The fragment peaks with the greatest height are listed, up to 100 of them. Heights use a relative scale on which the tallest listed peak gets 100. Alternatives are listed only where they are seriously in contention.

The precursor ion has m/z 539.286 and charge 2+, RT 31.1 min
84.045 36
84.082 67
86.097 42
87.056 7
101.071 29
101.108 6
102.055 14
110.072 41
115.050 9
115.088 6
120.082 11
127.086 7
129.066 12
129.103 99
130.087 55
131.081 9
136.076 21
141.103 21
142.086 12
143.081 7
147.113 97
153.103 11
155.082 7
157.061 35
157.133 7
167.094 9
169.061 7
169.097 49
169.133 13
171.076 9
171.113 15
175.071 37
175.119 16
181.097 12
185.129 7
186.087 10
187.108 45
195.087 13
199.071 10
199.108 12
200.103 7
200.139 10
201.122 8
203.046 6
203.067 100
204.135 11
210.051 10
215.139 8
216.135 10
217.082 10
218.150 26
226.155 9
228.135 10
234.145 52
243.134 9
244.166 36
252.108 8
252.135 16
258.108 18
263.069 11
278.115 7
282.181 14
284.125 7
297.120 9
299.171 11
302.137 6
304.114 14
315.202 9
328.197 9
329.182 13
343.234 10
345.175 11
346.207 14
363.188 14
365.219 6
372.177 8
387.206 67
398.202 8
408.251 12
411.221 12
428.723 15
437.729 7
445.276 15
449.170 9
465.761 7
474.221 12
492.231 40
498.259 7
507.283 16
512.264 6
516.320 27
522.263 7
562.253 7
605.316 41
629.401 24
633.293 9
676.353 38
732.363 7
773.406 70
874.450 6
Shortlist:
- M(+15.99)DK(+58.01)LAVQAK (fair, 75%)
Precursor neutral mass: 1076.557 Da
Ion assignments: 84.045 [Imm-Q-NH3], 84.082 [Imm-K-NH3], 86.097 [Imm-L/I], 101.071 [Imm-Q], 101.108 [Imm-K], 129.103 [y1-H2O], 130.087 [y1-NH3], 147.113 [y1], 199.071 [b2-CH4SO], 200.139 [y2-H2O], 201.122 [y2-NH3], 218.150 [y2], 263.069 [b2], 299.171 [internal-AVQ], 315.202 [y6(2+)], 328.197 [y3-H2O], 329.182 [y3-NH3], 346.207 [y3], 408.251 [y7(2+)], 445.276 [y4], 449.170 [b3], 465.761 [y8(2+)], 498.259 [b4-CH4SO], 507.283 [parent-CH4SO(2+)], 516.320 [y5], 562.253 [b4], 629.401 [y6], 633.293 [b5], 732.363 [b6]

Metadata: The study covers Caenorhabditis elegans and Homo sapiens. The enzyme used for digestion was trypsin. Instrument used: Q Exactive HF. Fragmentation used: HCD.